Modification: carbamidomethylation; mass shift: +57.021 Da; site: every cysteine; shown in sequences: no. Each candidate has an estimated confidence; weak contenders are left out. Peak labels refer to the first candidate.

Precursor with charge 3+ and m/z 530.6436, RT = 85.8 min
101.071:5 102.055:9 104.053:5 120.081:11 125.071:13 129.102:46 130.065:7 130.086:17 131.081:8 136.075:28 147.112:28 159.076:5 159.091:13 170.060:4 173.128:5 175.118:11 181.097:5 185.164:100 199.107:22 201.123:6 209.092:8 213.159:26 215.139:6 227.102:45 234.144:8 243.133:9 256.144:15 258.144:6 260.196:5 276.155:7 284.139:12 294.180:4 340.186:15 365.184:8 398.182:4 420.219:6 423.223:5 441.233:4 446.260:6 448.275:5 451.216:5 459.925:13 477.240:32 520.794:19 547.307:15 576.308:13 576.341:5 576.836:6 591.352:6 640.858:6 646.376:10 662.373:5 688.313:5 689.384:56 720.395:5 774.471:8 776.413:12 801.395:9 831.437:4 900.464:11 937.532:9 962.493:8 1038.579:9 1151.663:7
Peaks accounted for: 147.112 [y(1) +K]; 276.155 [y(2) +E]; 446.260 [y(4) +GL]; 547.307 [y(5) +T]; 646.376 [y(6) +V]; 774.471 [y(7) +K]; 937.532 [y(8) +Y]; 1038.579 [y(9) +T]; 1151.663 [y(10) +L]; 576.341 [y(10)++]; 640.858 [y(11)++ +E]; 689.384 [y(12)++ +P]; 459.925 [y(12)+++]; 213.159 [b(2) +LV]; 129.102 [y(1)-H2O]; 130.086 [y(1)-NH3]; 258.144 [y(2)-H2O]; 185.164 [a(2)]; 131.081 [int. TG-CO]; 159.076 [int. TG]; 173.128 [int. VT-CO]; 199.107 [int. PE-CO]; 201.123 [int. VT]; 209.092 [int. PE-H2O]; 215.139 [int. LT]; 227.102 [int. PE]; 243.133 [int. EL]; 340.186 [int. PEL]; 441.233 [int. PELT]; 102.055 [immonium E]; 136.075 [immonium Y]
Matches:
#1 LVPELTYKVTGLEK, probability 0.99
Mods: none
Formula: C74H124N16O22
Calculated monoisotopic mass: 1588.9076 Da
Error: +0.9 ppm
Share of listed intensity explained: 65%
From protein: Titin (TTN, Q8WZ42)
Species: Homo sapiens
Neutral mass: 1588.909 Da
Order taken from the database: L1-V2, G11-L12

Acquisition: The sample was prepared from Homo sapiens. Recorded for this sample: method: strong cation exchange fractionation; extract: strong cation exchange peptide fraction; fraction: SCX fraction 5. Digestion enzyme: trypsin. Acquired with HCD fragmentation.